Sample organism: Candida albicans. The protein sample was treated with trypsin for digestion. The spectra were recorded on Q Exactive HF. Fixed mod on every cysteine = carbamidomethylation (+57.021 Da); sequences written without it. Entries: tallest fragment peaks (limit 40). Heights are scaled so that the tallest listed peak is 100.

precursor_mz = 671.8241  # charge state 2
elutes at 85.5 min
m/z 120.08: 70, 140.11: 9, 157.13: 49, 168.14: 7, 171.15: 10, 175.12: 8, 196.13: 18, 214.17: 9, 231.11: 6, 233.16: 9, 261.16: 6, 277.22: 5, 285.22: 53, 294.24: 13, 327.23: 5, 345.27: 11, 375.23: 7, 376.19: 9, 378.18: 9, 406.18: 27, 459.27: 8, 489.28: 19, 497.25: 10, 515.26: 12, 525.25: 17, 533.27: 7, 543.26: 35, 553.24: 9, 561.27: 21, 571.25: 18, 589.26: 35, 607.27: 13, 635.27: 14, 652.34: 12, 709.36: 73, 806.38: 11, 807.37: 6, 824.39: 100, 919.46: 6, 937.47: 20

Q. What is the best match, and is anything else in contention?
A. (-17.03)-QFFLDGYNSLR
Estimated confidence: very strong, 99%
Other candidates: none close

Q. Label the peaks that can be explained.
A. y1 = 175.12 | y3 = 375.23 | y4 = 489.28 | y5 = 652.34 | y6 = 709.36 | y7 = 824.39 | y8 = 937.47 | b3 = 406.18 | y7-H2O = 806.38 | y7-NH3 = 807.37 | y8-H2O = 919.46 | a2 = 231.11 | a3 = 378.18 | int(FL-CO) = 233.16 | int(FL) = 261.16 | int(FLD) = 376.19 | imm. F = 120.08

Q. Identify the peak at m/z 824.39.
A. The signal at m/z 824.39 corresponds to y7, namely the last 7 residues (DGYNSLR), charge 1+.